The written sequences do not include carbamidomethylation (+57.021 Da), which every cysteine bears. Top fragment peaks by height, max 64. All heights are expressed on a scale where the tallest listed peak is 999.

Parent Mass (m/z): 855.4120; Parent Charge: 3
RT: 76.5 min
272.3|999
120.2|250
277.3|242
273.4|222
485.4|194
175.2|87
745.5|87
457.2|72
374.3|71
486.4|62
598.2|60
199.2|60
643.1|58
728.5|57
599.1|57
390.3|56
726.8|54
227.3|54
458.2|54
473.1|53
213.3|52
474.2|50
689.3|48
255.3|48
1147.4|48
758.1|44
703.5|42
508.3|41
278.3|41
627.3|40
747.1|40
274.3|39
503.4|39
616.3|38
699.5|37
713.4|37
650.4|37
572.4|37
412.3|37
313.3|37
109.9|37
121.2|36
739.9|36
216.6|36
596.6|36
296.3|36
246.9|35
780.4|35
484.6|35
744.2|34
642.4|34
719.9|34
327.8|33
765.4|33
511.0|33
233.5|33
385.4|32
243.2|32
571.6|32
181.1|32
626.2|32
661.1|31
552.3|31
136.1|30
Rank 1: EPFELEAFYTNLHEVPYPDPR isolated at M+1
Match probability: 0.80
Next best: EPFELEAFYTN(deam)LHEVPYPDPR - 0.05
A deamidated peptide is hard to tell from a heavier isotope of the unmodified one.
Protein match: Heat shock 70 kDa protein 4L (Hspa4l, P48722) | Location: 438-458 | Organism: Mus musculus
Peak assignments under the best match: 120.2 (imm F), 136.1 (imm Y), 175.2 (y1), 199.2 (a2), 227.3 (b2), 255.3 (y2-NH3), 272.3 (y2), 374.3 (b3), 485.4 (b4-H2O), 486.4 (b4-H2O iso1), 503.4 (b4), 745.5 (b6)

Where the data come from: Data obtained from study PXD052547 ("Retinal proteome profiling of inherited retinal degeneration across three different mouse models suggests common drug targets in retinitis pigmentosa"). Sample from Mus musculus. Sample conditions: material: retina; genotype: RhoP23H/WT heterozygous; health: retinitis pigmentosa model (autosomal dominant). Proteins were digested with trypsin. Fragmentation by HCD; spectra measured on Orbitrap Fusion Lumos. Fragment m/z values are accurate only to about 0.5.